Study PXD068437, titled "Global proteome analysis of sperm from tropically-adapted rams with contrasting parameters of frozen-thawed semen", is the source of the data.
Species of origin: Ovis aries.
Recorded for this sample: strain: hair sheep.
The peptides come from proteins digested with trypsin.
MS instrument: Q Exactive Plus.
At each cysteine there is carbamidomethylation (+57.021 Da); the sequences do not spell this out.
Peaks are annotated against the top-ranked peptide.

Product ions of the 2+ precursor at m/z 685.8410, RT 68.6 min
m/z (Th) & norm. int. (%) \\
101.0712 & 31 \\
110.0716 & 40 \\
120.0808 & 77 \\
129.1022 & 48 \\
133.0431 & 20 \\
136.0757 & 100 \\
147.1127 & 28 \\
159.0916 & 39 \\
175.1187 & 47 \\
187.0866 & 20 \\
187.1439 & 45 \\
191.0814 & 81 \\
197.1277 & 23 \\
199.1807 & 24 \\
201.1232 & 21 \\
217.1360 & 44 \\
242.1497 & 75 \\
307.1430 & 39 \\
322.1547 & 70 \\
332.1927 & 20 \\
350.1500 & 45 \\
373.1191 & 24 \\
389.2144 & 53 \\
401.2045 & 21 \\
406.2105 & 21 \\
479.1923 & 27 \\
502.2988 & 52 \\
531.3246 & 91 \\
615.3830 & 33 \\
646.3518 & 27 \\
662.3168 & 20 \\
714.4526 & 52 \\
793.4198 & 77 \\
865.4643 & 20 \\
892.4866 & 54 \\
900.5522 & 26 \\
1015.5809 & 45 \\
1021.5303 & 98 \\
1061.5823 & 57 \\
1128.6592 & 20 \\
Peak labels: 120.0808 [imm(F)]; 136.0757 [imm(Y)]; 159.0916 [imm(W)]; 175.1187 [y1]; 322.1547 [a2]; 350.1500 [b2]; 479.1923 [b3]; 531.3246 [y5]; 646.3518 [y6]; 793.4198 [y7]; 892.4866 [y8]; 1021.5303 [y9]
Possible peptides: {"YWEVFDGSVIR": 0.99}
Modifications: none
Formula: C65H91N15O18
Calculated mass: 1369.6667 Da
Explained intensity: 43%
Precursor neutral mass: 1369.667 Da
Residues whose order the peaks leave open: Y1-W2, G7-I10